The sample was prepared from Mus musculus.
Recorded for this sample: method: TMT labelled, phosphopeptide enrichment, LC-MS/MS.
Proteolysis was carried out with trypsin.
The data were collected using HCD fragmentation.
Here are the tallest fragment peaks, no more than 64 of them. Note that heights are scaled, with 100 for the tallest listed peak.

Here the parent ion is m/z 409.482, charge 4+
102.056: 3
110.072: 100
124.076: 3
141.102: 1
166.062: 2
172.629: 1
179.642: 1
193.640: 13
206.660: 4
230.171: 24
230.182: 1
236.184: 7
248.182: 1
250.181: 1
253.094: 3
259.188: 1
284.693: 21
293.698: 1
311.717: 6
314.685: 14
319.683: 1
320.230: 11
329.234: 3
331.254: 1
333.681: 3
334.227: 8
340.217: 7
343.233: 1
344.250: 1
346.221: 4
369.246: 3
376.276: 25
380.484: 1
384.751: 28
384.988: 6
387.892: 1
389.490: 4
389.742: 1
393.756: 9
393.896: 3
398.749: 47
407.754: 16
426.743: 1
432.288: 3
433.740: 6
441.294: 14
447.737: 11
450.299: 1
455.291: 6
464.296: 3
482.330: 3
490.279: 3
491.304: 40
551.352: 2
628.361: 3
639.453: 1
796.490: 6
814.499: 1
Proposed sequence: [+229.1629]-RLS[+79.9663]VEIHDK[+229.1629]
Confidence: 99%
Alternative assignments: none close
Modified residues: a TMT 6/10/11-plex tag on the N-terminus, phosphorylation on S3 and a TMT 6/10/11-plex tag on K9
Elemental formula: C63[13C]8H122N17[15N]2O22P
Calculated monoisotopic mass: 1633.8959 Da
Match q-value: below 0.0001
Organism: Mus musculus
Measured neutral mass: 1633.899 Da
Marked peaks: imm. H (110.072), b5-H3PO4++ (398.749), y2+ (491.304), y1+ (376.276), intact tag (230.171), b3-H3PO4++ (284.693), y3++ (314.685), b1++ (193.640), b5++ (447.737), b4-H3PO4++ (334.227), b6-H3PO4++ (455.291), b5-H3PO4+ (796.490), parent-H3PO4++++ (384.988), y3+ (628.361), imm. E (102.056), b2-NH3+ (482.330), HD internal (253.094), b3++ (333.681), b2++ (250.181), y5-H2O++ (426.743)